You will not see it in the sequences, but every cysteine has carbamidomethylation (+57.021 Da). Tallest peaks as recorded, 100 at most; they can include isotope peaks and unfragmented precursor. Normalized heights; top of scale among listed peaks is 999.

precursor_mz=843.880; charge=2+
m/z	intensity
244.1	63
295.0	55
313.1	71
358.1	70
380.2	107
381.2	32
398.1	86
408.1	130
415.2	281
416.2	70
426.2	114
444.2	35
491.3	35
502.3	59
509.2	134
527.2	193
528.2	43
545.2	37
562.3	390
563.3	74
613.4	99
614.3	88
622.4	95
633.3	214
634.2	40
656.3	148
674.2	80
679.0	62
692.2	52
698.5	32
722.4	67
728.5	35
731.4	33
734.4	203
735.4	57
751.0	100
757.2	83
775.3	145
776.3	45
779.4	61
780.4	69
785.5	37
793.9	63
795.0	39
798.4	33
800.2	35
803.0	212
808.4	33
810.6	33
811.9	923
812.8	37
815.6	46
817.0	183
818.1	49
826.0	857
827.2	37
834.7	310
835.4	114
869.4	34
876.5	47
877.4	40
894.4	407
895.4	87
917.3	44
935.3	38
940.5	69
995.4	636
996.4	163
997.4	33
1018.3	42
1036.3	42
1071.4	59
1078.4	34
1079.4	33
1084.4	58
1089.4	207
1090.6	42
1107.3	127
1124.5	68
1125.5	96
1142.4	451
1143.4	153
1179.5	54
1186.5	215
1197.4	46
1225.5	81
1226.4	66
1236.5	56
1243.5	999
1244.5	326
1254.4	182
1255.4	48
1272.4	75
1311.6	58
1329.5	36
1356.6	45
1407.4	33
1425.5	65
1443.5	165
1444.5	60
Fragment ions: 358.1 y_3 +NPK, 415.2 y_4 +G, 562.3 y_5 +F, 633.3 y_6 +A, 734.4 y_7 +T, 894.4 y_8 +C, 995.4 y_9 +T, 1142.4 y_10 +M[Oxidation], 1243.5 y_11 +T, 622.4 y_11++, 1356.6 y_12 +I, 751.0 y_14++ +GS, 779.4 y_15++ +G, 444.2 b_5, 692.2 b_7 +TM[Oxidation], 1125.5 b_11, 1272.4 b_12 +F, 1329.5 b_13 +G, 398.1 y_4-NH3, 1124.5 y_10-H2O, 1225.5 y_11-H2O, 613.4 y_11-H2O++, 313.1 b_4-H2O, 426.2 b_5-H2O, 527.2 b_6-H2O, 674.2 b_7-H2O, 775.3 b_8-H2O, 935.3 b_9-H2O, 1036.3 b_10-H2O, 1107.3 b_11-H2O, 1254.4 b_12-H2O, 1425.5 b_14-H2O, 1443.5 b_14 or y_13, 834.7 p-H2O++, 528.2 b_6-H2O 13C, 563.3 y_5 13C, 634.2 y_6 13C, 735.4 y_7 13C, 776.3 b_8-H2O 13C, 895.4 y_8 13C, 996.4 y_9 13C, 1143.4 y_10 13C, 1244.5 y_11 13C, 1255.4 b_12-H2O 13C
Candidate peptides:
1. EGGSITM[Oxidation]TCTAFGNPK (0.99)
Explained intensity: 57%
Residues the ladder does not order: G3-S4, N14-K16

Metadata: Recorded for this sample: run type: standard; material: synthetic tryptic peptide pool. These are CID spectra acquired on Orbitrap Fusion ETD. Fragment m/z values are accurate only to about 0.5. No biological sample was used; the peptides were synthesised.